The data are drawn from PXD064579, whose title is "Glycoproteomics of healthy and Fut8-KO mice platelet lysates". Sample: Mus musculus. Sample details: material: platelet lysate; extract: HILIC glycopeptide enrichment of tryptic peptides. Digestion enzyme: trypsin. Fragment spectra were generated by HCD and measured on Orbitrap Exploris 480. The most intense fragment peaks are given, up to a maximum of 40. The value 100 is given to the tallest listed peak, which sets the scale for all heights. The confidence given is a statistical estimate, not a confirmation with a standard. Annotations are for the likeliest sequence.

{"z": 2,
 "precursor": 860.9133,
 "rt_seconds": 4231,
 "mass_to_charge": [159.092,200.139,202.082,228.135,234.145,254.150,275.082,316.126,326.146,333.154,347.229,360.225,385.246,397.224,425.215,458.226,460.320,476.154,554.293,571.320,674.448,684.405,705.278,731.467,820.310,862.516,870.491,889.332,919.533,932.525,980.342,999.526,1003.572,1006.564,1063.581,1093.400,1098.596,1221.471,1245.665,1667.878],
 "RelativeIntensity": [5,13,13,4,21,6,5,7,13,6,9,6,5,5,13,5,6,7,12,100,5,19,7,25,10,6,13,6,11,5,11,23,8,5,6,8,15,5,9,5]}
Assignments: 360.23 [y3 +NVK], 571.32 [y5 +PN], 684.41 [y6 +I], 870.49 [y7 +W], 999.53 [y8 +E], 1098.60 [y9 +V], 1245.67 [y10 +F], 202.08 [b2 +NS], 316.13 [b3 +N], 476.15 [b4 +C[+57.0215]], 554.29 [y5-17], 275.08 [internal NC[+57.0215]], 326.15 [internal PNN], 397.22 [internal WIP], 425.22 [internal PNNV], 159.09 [imm. W]
Call: NSNC[+57.0215]FVEWIPNNVK, high
Molecular formula: C76H113N21O23S | Theoretical neutral mass: 1719.8039 Da | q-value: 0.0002 | Organism: Mus musculus | Measured neutral mass: 1719.812 Da | Order not shown by the fragments: N1-S2, P10-N11, N12-K14